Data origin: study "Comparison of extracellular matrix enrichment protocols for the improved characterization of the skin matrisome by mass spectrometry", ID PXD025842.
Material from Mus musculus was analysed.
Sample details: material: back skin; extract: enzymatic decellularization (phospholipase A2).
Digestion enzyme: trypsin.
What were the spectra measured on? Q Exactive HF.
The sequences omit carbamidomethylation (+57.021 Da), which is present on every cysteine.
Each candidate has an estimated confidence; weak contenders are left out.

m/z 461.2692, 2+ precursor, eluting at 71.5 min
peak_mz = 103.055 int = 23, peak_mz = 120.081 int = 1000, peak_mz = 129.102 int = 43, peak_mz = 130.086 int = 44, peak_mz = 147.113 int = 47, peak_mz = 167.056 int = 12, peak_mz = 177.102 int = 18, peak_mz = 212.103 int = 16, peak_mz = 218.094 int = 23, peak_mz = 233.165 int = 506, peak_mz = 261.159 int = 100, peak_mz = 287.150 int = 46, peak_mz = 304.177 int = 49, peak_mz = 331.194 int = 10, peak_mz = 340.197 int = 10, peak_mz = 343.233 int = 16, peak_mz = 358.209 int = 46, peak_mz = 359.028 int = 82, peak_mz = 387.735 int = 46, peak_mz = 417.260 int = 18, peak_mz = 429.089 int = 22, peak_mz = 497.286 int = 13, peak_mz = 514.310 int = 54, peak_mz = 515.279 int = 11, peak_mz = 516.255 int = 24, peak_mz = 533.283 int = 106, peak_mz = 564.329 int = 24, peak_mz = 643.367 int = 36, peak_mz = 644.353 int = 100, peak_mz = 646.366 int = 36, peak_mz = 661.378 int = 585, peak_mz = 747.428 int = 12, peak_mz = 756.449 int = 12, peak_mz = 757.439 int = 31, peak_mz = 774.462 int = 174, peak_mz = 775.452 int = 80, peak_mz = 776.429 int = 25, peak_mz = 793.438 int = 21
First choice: FLKN[Deamidated]RSR (confidence 80%); else anything else (confidence 20%)
Annotation: y4 at 533.283 | y5 at 661.378 | y5²⁺ at 331.194 | y6 at 774.462 | y6²⁺ at 387.735 | b2 at 261.159 | b6 at 747.428 | y4-H2O at 515.279 | y4-NH3 at 516.255 | y5-NH3 at 644.353 | y6-H2O at 756.449 | y6-NH3 at 757.439 | b5-NH3 at 643.367 | a2 at 233.165 | immonium F at 120.081